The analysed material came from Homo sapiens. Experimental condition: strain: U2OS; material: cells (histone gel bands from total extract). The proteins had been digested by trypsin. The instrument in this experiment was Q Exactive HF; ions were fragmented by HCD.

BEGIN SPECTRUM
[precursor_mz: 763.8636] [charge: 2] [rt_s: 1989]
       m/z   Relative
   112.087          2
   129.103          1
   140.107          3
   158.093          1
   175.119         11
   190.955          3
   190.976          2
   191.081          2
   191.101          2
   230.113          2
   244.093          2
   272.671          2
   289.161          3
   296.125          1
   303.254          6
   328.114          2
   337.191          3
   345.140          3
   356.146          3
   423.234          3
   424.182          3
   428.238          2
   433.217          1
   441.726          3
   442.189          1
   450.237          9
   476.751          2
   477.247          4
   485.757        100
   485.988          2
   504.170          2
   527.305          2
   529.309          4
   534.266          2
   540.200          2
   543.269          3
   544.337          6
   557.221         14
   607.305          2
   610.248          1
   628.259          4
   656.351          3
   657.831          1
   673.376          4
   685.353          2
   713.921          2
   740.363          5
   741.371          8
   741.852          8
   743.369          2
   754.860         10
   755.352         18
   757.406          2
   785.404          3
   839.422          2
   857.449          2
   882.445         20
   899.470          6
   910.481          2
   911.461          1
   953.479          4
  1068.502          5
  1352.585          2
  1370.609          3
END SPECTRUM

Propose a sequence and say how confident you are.
(pyro)-QTTQDAPEEVRNR [99%]

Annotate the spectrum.
| m/z | ion |
|---|---|
| 112.087 | imm R-NH3 |
| 158.093 | y1-NH3+ |
| 175.119 | y1+ |
| 230.113 | internal TQ |
| 244.093 | internal QD |
| 289.161 | y2+ |
| 296.125 | b3-H2O+ |
| 345.140 | internal TQD |
| 356.146 | internal PEE |
| 424.182 | b4-H2O+ |
| 428.238 | y3-NH3+ |
| 441.726 | y7-NH3++ |
| 442.189 | b4+ |
| 450.237 | y7++ |
| 476.751 | y8-H2O++ |
| 477.247 | y8-NH3++ |
| 485.757 | y8++ |
| 527.305 | y4-NH3+ |
| 534.266 | y9-H2O++ |
| 540.200 | b5-NH3+ |
| 543.269 | y9++ |
| 544.337 | y4+ |
| 557.221 | b5+ |
| 607.305 | y10++ |
| 610.248 | b6-H2O+ |
| 628.259 | b6+ |
| 656.351 | y5-NH3+ |
| 657.831 | y11++ |
| 673.376 | y5+ |
| 754.860 | precursor-H2O++ |
| 755.352 | precursor-NH3++ |
| 785.404 | y6-NH3+ |
| 882.445 | y7-NH3+ |
| 899.470 | y7+ |
| 953.479 | y8-NH3+ |
| 1068.502 | y9-NH3+ |
| 1352.585 | b12+ |

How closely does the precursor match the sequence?
The theoretical m/z is 763.8633, which gives an error of +0.4 ppm.

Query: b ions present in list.
b4, b5, b6 and b12.